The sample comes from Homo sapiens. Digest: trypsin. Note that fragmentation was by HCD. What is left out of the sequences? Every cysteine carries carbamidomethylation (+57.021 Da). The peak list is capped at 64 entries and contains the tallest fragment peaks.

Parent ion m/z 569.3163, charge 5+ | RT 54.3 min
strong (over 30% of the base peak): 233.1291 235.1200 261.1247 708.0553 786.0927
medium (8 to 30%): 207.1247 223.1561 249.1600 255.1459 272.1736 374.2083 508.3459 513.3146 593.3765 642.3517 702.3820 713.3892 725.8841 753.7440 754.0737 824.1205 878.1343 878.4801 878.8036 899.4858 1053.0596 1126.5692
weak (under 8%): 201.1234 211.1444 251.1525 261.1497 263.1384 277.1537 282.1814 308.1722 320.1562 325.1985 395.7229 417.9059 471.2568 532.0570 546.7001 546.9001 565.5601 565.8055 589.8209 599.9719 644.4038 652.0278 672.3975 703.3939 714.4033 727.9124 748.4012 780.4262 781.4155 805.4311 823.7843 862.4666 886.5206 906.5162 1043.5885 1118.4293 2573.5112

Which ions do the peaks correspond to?
207.12 int. PH-28; 211.14 b2; 223.16 int. LH-28; 233.13 int. PY-28; 235.12 int. PH; 249.16 int. YL-28; 251.15 int. LH; 255.15 y2-17; 261.12 int. PY; 272.17 y2; 277.15 int. YL; 325.20 int. PAR; 374.21 b3; 513.31 y4; 546.70 y24^5; 546.90 y24^5 13C; 642.35 y5; 652.03 y17^3; 672.40 int. PARPLH; 703.39 b6-18; 708.06 y19^3; 713.39 y6; 725.88 y13^2; 753.74 y20^3; 754.07 y20^3 13C; 786.09 y21^3; 823.78 y22^3; 824.12 y22^3 13C; 878.13 y23^3; 899.49 y16^2; 1053.06 y19-17^2; 1126.57 y10

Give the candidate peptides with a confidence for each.
LPYLPHPARPLHPARPGCVAELQPR - 99%